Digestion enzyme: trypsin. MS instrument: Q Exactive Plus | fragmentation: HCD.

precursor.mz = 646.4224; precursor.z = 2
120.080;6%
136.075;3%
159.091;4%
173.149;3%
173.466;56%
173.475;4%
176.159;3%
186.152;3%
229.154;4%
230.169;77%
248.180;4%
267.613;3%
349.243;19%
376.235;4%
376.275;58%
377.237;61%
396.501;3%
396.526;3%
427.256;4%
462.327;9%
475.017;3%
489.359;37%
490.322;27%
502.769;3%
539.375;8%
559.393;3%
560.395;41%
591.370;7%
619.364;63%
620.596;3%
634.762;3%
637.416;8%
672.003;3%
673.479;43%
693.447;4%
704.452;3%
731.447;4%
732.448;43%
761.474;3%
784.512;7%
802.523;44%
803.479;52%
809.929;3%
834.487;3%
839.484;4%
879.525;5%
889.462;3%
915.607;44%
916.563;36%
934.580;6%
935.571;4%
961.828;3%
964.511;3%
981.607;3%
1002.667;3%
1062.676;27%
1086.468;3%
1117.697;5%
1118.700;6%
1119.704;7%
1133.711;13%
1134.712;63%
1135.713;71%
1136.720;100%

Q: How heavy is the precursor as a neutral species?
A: (m/z − 1.00728) × 2 = 1290.830 Da.

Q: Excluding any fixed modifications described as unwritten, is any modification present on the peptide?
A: Yes, the peptide bears a TMT 6/10/11-plex tag on the N-terminus and a TMT 6/10/11-plex tag on K7.

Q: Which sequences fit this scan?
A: {"[TMT6plex]-FIELAIK[TMT6plex]": "confident"}

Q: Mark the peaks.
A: 376.275 = y1, 489.359 = y2, 560.395 = y3, 673.479 = y4, 802.523 = y5, 915.607 = y6, 377.237 = b1, 490.322 = b2, 619.364 = b3, 732.448 = b4, 803.479 = b5, 916.563 = b6, 784.512 = y5-H2O, 349.243 = a1, 462.327 = a2, 591.370 = a3, 704.452 = a4, 637.416 = prec-H2O^2, 427.256 = internal IELA, 120.080 = immonium F, 230.169 = whole tag

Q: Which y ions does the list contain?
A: y1, y2, y3, y4, y5 and y6.